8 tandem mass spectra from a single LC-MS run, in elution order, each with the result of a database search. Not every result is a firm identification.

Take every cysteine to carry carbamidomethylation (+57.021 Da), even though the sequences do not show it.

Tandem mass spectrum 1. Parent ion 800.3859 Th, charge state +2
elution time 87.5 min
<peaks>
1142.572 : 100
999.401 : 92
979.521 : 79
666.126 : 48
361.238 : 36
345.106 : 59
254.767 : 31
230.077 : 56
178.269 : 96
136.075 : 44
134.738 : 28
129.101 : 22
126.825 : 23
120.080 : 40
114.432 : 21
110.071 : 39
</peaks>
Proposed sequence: NDDLYAGIDLINNK, carrying a sodium ion in place of a proton (+21.982 Da) at an undetermined site
Reliability: 0.40
Other possibilities: none found
Interpreted peaks: 129.10 = y1-H2O | 136.08 = Imm-Y | 230.08 = b2 | 345.11 = b3 | 979.52 = y9 | 999.40 = b9 | 1142.57 = y10

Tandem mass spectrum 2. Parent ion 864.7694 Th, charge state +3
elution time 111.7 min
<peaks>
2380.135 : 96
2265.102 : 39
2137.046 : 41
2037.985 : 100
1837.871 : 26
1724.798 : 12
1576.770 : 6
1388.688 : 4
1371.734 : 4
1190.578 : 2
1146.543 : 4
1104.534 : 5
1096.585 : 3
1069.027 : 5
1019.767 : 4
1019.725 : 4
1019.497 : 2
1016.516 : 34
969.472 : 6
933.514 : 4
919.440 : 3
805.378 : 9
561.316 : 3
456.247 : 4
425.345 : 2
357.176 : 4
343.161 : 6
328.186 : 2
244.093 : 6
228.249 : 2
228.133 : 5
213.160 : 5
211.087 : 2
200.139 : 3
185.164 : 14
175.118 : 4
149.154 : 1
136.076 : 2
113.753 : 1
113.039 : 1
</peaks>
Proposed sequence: VLDGAVTVLDAQSGVEPQTETVWR, carrying a sodium ion in place of a proton (+21.982 Da) at an undetermined site
Reliability: 0.40
Other possibilities: none found
Interpreted peaks: 175.12 = y1 | 185.16 = a2 | 213.16 = b2 | 228.13 = int(GAV) | 244.09 = int(DGA) | 328.19 = b3 | 343.16 = int(DGAV) | 357.18 = int(LDGA) | 456.25 = b5 | 561.32 = y4 | 805.38 = y14^2 | 919.44 = y16^2 | 1016.52 = y8 | 1019.50 = y18^2 | 1069.03 = y19^2 | 1104.53 = y20^2 | 1190.58 = y22^2 | 1576.77 = b16 | 1724.80 = y15 | 1837.87 = y16 | 2037.99 = y18 | 2137.05 = y19 | 2265.10 = y21 | 2380.14 = y22

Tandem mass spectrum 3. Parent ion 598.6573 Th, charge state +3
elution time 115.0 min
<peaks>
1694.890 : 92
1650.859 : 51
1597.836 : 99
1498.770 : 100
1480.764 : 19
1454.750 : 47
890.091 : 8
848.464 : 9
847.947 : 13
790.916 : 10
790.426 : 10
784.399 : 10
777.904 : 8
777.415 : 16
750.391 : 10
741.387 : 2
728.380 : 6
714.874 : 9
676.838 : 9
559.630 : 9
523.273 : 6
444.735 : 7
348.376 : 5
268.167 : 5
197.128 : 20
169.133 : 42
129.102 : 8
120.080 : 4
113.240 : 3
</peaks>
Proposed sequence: no confident match

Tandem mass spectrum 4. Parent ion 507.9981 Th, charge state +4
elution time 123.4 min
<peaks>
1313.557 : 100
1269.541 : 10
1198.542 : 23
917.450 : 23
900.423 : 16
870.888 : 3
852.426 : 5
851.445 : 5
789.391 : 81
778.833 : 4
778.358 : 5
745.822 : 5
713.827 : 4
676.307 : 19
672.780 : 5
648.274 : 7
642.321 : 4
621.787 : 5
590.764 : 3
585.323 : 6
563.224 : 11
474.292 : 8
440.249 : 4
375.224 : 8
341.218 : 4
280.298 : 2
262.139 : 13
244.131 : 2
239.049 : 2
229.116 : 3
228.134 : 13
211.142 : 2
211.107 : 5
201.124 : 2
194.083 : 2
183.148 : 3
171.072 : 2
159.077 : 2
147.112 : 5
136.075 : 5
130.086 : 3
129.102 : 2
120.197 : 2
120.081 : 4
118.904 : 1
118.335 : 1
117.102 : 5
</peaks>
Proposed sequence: TGAPLVYELTDDLEVIDK and a calcium ion in place of two protons (+37.947 Da), position not fixed by the fragments
Reliability: 0.90
Other possibilities: none found
Interpreted peaks: 129.10 = y1-H2O | 130.09 = y1-NH3 | 136.08 = Imm-Y | 147.11 = y1 | 159.08 = b2 | 201.12 = int(DL-CO) | 229.12 = int(DL) | 244.13 = y2-H2O | 262.14 = y2 | 375.22 = y3 | 440.25 = b5 | 474.29 = y4 | 585.32 = y5-H2O | 590.76 = y10-H2O^2 | 745.82 = y12^2 | 900.42 = y15^2 | 1198.54 = b11 | 1313.56 = b12

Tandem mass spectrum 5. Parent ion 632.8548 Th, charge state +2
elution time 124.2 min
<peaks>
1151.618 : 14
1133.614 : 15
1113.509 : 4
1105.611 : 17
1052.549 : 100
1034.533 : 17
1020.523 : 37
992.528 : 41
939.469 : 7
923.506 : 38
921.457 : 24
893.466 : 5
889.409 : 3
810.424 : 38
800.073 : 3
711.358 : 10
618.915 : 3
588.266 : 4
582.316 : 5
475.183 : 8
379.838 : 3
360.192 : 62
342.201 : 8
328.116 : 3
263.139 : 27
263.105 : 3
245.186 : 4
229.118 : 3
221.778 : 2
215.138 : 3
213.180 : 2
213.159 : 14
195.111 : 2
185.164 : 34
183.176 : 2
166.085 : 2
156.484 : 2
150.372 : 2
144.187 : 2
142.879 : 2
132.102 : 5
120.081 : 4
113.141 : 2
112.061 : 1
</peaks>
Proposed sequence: IVEIVEESVII with a sodium ion in place of a proton (+21.982 Da); the site is not settled
Reliability: 0.45
Other possibilities: LVEIVEESVII, carrying a sodium ion in place of a proton (+21.982 Da) at an undetermined site [0.45]
Leucine and isoleucine cannot be told apart here.
Interpreted peaks for the first candidate: 132.10 = y1 | 185.16 = a2 | 213.16 = b2 | 229.12 = int(VE) | 245.19 = y2 | 342.20 = b3 | 582.32 = y5 | 711.36 = y6 | 810.42 = y7 | 921.46 = b8 | 923.51 = y8 | 992.53 = a9 | 1020.52 = b9 | 1034.53 = y9-H2O | 1052.55 = y9 | 1105.61 = a10 | 1133.61 = b10 | 1151.62 = y10

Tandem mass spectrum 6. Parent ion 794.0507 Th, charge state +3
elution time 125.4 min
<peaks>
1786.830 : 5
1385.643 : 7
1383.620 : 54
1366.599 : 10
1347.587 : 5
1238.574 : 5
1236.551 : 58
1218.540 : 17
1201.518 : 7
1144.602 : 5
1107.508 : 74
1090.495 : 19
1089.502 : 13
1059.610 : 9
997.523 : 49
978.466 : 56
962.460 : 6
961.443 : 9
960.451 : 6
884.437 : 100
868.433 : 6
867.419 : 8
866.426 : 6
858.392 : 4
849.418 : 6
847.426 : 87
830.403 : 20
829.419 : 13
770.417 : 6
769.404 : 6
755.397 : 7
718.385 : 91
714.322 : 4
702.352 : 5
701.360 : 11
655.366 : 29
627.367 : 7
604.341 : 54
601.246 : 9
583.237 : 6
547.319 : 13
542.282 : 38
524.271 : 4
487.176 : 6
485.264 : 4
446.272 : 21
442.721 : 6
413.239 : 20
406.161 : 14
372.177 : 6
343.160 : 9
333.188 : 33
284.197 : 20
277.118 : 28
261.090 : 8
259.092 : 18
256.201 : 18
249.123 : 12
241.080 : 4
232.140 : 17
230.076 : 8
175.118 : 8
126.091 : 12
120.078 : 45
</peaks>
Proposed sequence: K[+42.0106]LEEINDIFEEMENGTITGR
Reliability: 0.55
Other possibilities: [+42.0106]-KLEEINDIFEEMENGTITGR [0.35]
The site of the modification is ambiguous.
Interpreted peaks for the first candidate: 126.09 = Imm-K(ac)-NH3 | 175.12 = y1 | 230.08 = int(ND) | 232.14 = y2 | 241.08 = int(EE-H2O) | 249.12 = int(FE-CO) | 256.20 = a2 | 259.09 = int(EE) | 261.09 = int(EM) | 277.12 = int(FE) | 284.20 = b2 | 333.19 = y3 | 343.16 = int(IND) | 372.18 = int(LEE) | 406.16 = int(FEE) | 413.24 = b3 | 442.72 = b7^2 | 446.27 = y4 | 524.27 = b4-H2O | 542.28 = b4 | 547.32 = y5 | 604.34 = y6 | 627.37 = a5 | 655.37 = b5 | 701.36 = y7-NH3 | 718.39 = y7 | 769.40 = b6 | 829.42 = y8-H2O | 830.40 = y8-NH3 | 847.43 = y8 | 866.43 = b7-H2O | 884.44 = b7 | 960.45 = y9-H2O | 961.44 = y9-NH3 | 978.47 = y9 | 997.52 = b8 | 1089.50 = y10-H2O | 1107.51 = y10 | 1218.54 = y11-H2O | 1236.55 = y11 | 1366.60 = y12-NH3 | 1383.62 = y12 | 1385.64 = b11-NH3

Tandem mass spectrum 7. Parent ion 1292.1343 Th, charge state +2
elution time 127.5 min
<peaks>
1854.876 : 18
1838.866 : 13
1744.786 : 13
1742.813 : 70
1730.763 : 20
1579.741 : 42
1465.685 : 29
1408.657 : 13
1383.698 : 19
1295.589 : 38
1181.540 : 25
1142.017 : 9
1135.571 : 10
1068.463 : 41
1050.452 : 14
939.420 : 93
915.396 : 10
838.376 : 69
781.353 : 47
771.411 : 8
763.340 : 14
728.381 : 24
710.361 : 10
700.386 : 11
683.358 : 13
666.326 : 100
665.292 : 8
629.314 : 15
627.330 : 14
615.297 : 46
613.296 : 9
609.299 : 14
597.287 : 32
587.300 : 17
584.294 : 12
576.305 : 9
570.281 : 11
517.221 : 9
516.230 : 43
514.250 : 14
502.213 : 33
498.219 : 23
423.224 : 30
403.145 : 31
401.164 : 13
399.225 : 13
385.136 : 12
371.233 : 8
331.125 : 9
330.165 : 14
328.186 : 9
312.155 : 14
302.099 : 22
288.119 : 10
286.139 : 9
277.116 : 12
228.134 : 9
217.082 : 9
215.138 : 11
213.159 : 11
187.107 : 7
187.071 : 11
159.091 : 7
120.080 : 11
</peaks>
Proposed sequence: LTDADVILYNGLNLETGN[+0.9840]GWFEK
Reliability: 0.98
Other possibilities: none found
Molecular formula: C117H175N27O39; Cleavages seen: 18 of 22
Interpreted peaks: 120.08 = Imm-F | 159.09 = Imm-W | 187.07 = int(DA) | 213.16 = int(VI) | 215.14 = b2 | 217.08 = int(TD) | 228.13 = int(LN) | 277.12 = int(FE) | 286.14 = int(ADV) | 288.12 = int(TDA) | 302.10 = int(DAD) | 312.16 = b3-H2O | 328.19 = int(DVI) | 330.17 = b3 | 331.13 = int(TGN[+0.9840]G) | 399.23 = int(ADVI) | 401.16 = int(DADV) | 403.15 = int(TDAD) | 423.22 = y3 | 498.22 = b5-H2O | 516.23 = b5 | 587.30 = a6 | 597.29 = b6-H2O | 609.30 = y4 | 615.30 = b6 | 666.33 = y5 | 700.39 = a7 | 710.36 = b7-H2O | 728.38 = b7 | 763.34 = y6-H2O | 781.35 = y6 | 838.38 = y7 | 939.42 = y8 | 1050.45 = y9-H2O | 1068.46 = y9 | 1181.54 = y10 | 1295.59 = y11 | 1408.66 = y12 | 1465.69 = y13 | 1579.74 = y14 | 1742.81 = y15 | 1838.87 = y16-NH3

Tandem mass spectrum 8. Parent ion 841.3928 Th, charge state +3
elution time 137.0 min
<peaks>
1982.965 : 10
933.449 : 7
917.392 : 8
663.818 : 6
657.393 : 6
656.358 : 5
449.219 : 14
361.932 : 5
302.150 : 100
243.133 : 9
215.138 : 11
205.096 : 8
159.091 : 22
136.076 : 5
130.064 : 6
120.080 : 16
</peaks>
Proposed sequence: IEESDM[+15.9949]YLHPDLDTWVIFPW
Reliability: 0.50
Other possibilities: IEESDMYLHPDLDTW[+15.9949]VIFPW [0.05]
The site of the modification is ambiguous.
Interpreted peaks for the first candidate: 120.08 = Imm-F | 136.08 = Imm-Y | 159.09 = Imm-W | 205.10 = y1 | 215.14 = a2 | 243.13 = b2 | 302.15 = y2 | 449.22 = y3

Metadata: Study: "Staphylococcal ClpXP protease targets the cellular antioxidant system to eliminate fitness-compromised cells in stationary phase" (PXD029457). The sample was taken from Staphylococcus aureus. The study asks how Staphylococcus aureus maintains population fitness in stationary phase after growth with excess glucose, proposing that acetate-induced protein damage triggers ClpXP-dependent cell death by degrading antioxidant capacity. Proteomes of a clpP mutant and wild type were compared in stationary phase, with three biological replicates per group. Enzyme used for proteolysis: trypsin. The experiment used Orbitrap Fusion Lumos as its mass spectrometer.